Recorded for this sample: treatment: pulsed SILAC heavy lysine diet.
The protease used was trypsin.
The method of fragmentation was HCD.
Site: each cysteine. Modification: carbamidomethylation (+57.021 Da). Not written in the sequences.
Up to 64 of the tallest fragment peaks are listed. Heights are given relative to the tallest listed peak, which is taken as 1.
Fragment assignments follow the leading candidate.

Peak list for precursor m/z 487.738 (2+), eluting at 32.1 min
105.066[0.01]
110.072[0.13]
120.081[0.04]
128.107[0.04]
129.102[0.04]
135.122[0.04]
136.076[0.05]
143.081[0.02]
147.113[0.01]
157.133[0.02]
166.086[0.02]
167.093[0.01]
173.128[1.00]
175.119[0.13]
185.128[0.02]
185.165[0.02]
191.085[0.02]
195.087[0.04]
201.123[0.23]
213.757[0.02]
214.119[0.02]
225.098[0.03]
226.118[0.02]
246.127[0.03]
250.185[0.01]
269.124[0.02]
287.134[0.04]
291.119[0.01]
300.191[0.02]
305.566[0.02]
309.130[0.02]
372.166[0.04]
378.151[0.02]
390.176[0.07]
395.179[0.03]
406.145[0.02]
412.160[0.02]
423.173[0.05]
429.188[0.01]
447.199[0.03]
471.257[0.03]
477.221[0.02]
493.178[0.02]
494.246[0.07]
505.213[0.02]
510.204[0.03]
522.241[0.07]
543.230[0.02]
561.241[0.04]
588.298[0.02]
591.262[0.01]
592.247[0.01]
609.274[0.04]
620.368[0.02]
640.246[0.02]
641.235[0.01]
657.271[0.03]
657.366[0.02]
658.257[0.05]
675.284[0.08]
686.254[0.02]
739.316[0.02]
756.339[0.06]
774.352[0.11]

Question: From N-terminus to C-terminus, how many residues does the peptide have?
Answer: Its length is 9 residues.

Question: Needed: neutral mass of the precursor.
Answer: The neutral mass is 973.461 Da, from (m/z − 1.00728) × 2.

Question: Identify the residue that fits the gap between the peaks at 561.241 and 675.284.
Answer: Gap 114.043: asparagine (N), residue mass 114.043.

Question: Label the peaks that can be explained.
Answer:
a(2)	173.128
b(2)	201.123
immonium H	110.072
y(7)	774.352
y(6)	675.284
y(3)	390.176
y(7)-H2O	756.339
int(NNGH)	423.173
y(6)-NH3	658.257
y(5)	561.241
int(GH)	195.087
immonium F	120.081
y(3)-H2O	372.166
y(4)	447.199
y(6)-H2O	657.271
int(HS)	225.098
int(NGH)	309.130
y(1)	166.086
y(5)-H2O	543.230
int(VN)	214.119
b(3)	300.191
y(4)-H2O	429.188
int(GH-CO)	167.093

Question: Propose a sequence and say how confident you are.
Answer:
#1 SIVNNGHSF | firm, 99%

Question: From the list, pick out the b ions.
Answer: b2 and b3.

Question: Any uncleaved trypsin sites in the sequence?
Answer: No.